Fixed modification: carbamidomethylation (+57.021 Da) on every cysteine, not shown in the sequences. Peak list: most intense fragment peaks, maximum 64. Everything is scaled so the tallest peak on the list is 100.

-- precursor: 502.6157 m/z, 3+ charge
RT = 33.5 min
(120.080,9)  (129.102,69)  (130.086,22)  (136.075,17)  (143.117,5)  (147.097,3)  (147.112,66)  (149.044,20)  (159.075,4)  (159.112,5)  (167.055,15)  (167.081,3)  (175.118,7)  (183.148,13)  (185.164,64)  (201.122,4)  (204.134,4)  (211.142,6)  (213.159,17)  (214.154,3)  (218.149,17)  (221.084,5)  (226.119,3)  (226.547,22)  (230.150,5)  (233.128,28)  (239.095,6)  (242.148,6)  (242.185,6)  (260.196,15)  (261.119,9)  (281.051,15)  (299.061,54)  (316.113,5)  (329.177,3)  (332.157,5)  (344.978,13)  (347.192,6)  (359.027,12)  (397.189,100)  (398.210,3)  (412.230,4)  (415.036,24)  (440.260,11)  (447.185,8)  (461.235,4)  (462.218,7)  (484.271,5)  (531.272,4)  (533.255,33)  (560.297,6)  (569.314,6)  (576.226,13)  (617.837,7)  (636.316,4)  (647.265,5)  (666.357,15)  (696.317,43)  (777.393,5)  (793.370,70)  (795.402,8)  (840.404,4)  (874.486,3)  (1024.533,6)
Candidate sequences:
- SAIPITKEPEPAPR, probability 90%
Modifications: none
Mass error: +0.2 ppm
Share of listed intensity explained: 8%
Bonds covered: 8 of 13
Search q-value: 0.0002
Taxon: Fervidobacterium changbaicum
Measured neutral mass: 1504.825 Da
Peak identities: 159.075 is b(2); 175.118 is y(1); 398.210 is y(7)²⁺; 412.230 is b(8)-NH3²⁺; 440.260 is y(4); 569.314 is y(5); 617.837 is b(12)²⁺; 666.357 is y(6); 777.393 is y(7)-H2O; 795.402 is y(7); 1024.533 is y(9)

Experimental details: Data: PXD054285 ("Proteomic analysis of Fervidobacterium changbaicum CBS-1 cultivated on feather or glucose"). The origin of the sample is Fervidobacterium changbaicum. Recorded for this sample: strain: CBS-1; genome: CP026721. Digest: trypsin. The peptides were measured on Orbitrap Exploris 480.